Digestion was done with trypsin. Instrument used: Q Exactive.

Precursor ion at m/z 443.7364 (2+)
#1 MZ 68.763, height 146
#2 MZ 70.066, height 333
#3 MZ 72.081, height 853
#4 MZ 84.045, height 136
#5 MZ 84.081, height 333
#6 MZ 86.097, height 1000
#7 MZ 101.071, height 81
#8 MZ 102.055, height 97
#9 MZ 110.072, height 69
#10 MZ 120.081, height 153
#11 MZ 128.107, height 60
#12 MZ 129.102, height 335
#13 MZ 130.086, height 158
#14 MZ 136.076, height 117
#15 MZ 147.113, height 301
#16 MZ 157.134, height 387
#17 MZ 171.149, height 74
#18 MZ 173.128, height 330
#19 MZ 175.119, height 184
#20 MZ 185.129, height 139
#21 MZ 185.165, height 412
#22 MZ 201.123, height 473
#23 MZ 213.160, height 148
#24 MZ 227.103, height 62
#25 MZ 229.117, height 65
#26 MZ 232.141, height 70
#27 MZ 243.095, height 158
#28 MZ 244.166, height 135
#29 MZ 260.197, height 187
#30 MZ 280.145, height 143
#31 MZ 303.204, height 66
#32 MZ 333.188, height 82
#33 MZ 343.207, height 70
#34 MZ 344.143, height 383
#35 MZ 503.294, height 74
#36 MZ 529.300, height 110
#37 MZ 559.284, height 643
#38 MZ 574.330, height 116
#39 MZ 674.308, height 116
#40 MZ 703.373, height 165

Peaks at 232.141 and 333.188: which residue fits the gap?
Difference 101.047, in line with threonine (T) (residue mass 101.048).

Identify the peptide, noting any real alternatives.
VLDPETGR [very high, 99%]

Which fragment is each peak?
86.097	immonium L/I
72.081	immonium V
559.284	y5
201.123	internal LD-CO
185.165	a2
70.066	immonium P
175.119	y1
213.160	b2
280.145	y5^2
84.045	immonium E-H2O
674.308	y6
102.055	immonium E
333.188	y3
232.141	y2
229.117	internal LD
227.103	internal PE

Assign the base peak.
m/z 86.097 is assigned as immonium L/I, that is, the immonium ion of leucine or isoleucine.

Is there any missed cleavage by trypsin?
None present.

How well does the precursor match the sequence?
The calculated m/z comes out at 443.7351, for an error of +3.0 ppm.

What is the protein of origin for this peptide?
ADP-ribosylation factor-like protein 6-interacting protein 4 (arl6ip4, Q502P0), residues 171 to 178.